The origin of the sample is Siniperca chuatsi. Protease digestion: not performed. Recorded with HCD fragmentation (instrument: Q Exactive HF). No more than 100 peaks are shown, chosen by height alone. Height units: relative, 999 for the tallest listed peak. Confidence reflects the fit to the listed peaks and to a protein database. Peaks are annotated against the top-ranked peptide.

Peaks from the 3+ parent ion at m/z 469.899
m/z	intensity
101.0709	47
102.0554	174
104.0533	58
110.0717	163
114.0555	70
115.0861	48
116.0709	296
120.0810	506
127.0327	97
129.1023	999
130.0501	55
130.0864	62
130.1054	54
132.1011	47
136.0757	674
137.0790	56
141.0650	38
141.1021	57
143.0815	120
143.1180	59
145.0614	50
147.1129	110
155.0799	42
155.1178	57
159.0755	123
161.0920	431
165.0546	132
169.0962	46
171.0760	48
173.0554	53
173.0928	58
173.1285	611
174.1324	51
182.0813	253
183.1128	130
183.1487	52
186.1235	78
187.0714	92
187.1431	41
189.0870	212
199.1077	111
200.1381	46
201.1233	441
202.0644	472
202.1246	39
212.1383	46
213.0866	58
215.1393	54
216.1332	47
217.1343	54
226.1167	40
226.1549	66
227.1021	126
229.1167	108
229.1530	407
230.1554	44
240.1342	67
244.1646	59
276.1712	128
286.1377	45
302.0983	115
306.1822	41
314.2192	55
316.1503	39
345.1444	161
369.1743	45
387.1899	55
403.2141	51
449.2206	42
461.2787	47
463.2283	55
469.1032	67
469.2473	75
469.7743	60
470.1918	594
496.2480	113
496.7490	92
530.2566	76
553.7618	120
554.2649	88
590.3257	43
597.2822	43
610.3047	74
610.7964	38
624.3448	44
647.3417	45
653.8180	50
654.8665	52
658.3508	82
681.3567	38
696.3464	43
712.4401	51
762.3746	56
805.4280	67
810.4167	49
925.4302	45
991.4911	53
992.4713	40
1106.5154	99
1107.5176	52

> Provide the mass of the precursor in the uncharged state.
1406.675 Da, which is the difference m/z − 1.00728 multiplied by 3.

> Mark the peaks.
E immonium (102.0554), F immonium (120.0810), Y immonium (136.0757), Y immonium 13C (137.0790), a2 (161.0920), b2-H2O (171.0760), y1 (182.0813), b2 (189.0870), internal LDG (286.1377), internal DGE (302.0983), internal KGK (314.2192), internal SLD (316.1503), y2 (345.1444), y6 2+ (403.2141), y8 2+ (496.2480), y8 2+ 13C (496.7490), y4 (530.2566), y9 2+ (553.7618), y9 2+ 13C (554.2649), y10 2+ (610.3047), y11 2+ (653.8180), y5 (658.3508), y6 (805.4280), y8 (991.4911), y9 (1106.5154), y9 13C (1107.5176)

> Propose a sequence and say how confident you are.
TSLDGEFKGKYY
Reliability: 99%
Other contenders: none in contention

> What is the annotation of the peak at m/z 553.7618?
The peak at m/z 553.7618 comes from y9 2+, that is, the last 9 residues (DGEFKGKYY), charge 2+.

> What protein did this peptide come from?
creatine kinase (C7ASM1), residues 163 to 174.

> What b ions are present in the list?
b2.

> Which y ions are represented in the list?
y1, y2, y4, y5, y6, y8, y9, y10 and y11.